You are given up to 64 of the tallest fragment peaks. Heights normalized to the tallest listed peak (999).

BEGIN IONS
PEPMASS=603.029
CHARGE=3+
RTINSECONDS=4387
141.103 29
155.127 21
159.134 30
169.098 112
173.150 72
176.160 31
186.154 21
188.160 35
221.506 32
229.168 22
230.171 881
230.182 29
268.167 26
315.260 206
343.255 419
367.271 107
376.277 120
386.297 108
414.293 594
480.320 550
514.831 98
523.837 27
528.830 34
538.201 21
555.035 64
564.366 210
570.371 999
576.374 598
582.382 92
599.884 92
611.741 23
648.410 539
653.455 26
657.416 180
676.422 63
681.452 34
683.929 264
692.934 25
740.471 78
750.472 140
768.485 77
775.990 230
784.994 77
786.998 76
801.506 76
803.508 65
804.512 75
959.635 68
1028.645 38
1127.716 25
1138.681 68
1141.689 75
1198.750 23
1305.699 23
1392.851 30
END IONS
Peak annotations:
m/z 376.28: y1
m/z 367.27: y2^2
m/z 959.64: y4
m/z 480.32: y4^2
m/z 343.26: b1
m/z 414.29: b2
m/z 582.38: b4
m/z 681.45: b5
m/z 1028.65: y5-H3PO4
m/z 514.83: y5-H3PO4^2
m/z 1127.72: y6-H3PO4
m/z 1198.75: y7-H3PO4
m/z 599.88: y7-H3PO4^2
m/z 648.41: y8-H3PO4^2
m/z 683.93: y9-H3PO4^2
m/z 750.47: b6-H3PO4
m/z 315.26: a1
m/z 386.30: a2
m/z 653.46: a5
m/z 570.37: parent-H3PO4^3
m/z 141.10: int. AP-CO
m/z 169.10: int. AP
m/z 268.17: int. PAV
m/z 230.17: cleaved tag
Assignment: (tmt)-LAPAVS(ph)PEK(tmt)K(tmt) (0.99)
Molecular formula: C71[13C]12H143N15[15N]3O23P | Monoisotopic mass: 1806.0625 Da | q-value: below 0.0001

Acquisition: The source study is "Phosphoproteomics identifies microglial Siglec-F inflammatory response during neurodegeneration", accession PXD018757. Species of origin: Mus musculus. Sample conditions: method: TMT labelled, phosphopeptide enrichment, LC-MS/MS. Digestion was done with trypsin. Fragmented by HCD.